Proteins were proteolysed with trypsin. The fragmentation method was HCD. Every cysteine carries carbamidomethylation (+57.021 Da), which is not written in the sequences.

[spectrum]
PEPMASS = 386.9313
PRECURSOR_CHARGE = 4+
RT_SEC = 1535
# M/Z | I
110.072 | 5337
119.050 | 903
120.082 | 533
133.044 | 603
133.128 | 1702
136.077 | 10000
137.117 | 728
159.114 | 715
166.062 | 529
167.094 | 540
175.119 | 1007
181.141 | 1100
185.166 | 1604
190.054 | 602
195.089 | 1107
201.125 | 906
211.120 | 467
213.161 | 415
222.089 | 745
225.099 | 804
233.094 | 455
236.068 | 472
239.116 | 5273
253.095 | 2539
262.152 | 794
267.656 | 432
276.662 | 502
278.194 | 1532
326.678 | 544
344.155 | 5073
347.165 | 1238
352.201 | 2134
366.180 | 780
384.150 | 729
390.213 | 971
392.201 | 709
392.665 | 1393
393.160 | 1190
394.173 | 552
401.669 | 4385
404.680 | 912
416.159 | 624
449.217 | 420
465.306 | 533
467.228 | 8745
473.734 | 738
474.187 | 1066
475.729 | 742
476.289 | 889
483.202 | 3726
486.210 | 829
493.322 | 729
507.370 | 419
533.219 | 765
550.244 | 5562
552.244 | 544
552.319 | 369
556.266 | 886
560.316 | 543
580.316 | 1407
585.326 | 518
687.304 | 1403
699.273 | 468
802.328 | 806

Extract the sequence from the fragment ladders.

For the precursor at m/z 386.9313 in charge state 4+, the neutral mass is 1543.696 Da.

In the y series, reading runs from the C-terminus and begins at water plus a proton (19.018):
y1 175.119: +156.101 = R
y2 262.152: +87.033 = S
y3 390.213: +128.061 = Q
y4 550.244: +160.031 = C(+57.02)
y5 687.304: +137.060 = H
y6 802.328: +115.024 = D
Difference between MH+ and the last y ion: 742.38 = a gap that this step does not resolve

b fragments, read from the N-terminus, starting with one proton (1.007):
b2 239.116: +238.109 = possibly H + T
b3 352.201: +113.085 = L/I
b4 467.228: +115.027 = D
b5 580.316: +113.088 = L/I

Given the precursor mass, the b ion at 580.316 and the y ion at 802.328 break bonds that are 163.07 apart: Y

That gives <238.109>LDLYDHCQSR; these steps do not settle the rest. Each L may be isoleucine.

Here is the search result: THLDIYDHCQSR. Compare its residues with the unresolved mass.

TH weighs 238.107, for the gap of 238.109.
Peptide mass: 1543.684 Da (calculated).

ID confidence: almost certain
Peak labels: imm(H) (110.072) | imm(C(cam)) (133.044) | imm(Y) (136.077) | y1 (175.119) | a2 (211.120) | DH-CO internal (225.099) | b2 (239.116) | DH internal (253.095) | y2 (262.152) | y5(2+) (344.155) | b3 (352.201) | HLD internal (366.180) | y3 (390.213) | y6-H2O(2+) (392.665) | y6-NH3(2+) (393.160) | y6(2+) (401.669) | YDH internal (416.159) | b4-H2O (449.217) | b4 (467.228) | y7(2+) (483.202) | y4-NH3 (533.219) | y4 (550.244) | a5 (552.319) | b5 (580.316) | y5 (687.304) | y6 (802.328)